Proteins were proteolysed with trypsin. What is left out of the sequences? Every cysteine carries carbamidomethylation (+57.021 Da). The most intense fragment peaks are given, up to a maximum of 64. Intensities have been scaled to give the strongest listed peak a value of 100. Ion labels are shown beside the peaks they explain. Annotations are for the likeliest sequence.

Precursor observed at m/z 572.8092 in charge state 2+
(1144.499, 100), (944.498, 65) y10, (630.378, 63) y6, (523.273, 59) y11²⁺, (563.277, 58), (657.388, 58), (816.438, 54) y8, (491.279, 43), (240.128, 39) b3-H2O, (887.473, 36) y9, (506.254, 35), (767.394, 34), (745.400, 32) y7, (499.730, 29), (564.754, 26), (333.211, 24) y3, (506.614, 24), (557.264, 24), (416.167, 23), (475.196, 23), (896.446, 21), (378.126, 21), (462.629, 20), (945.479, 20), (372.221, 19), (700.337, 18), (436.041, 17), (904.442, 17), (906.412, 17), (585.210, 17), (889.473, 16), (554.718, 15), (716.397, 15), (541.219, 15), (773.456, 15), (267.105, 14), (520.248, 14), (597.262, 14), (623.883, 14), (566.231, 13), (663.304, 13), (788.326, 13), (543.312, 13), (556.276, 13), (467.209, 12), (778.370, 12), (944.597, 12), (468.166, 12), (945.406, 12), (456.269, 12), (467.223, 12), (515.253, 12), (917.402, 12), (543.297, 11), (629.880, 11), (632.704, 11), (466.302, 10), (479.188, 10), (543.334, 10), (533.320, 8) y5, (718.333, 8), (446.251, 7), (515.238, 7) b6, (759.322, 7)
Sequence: VTGAADPTVSVK 0.99
Theoretical neutral mass: 1143.6136 Da | Precursor mass error: -8.5 ppm | Explained intensity: 27% | Backbone bonds with an ion: 8 of 11 | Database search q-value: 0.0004 | Neutral mass: 1143.604 Da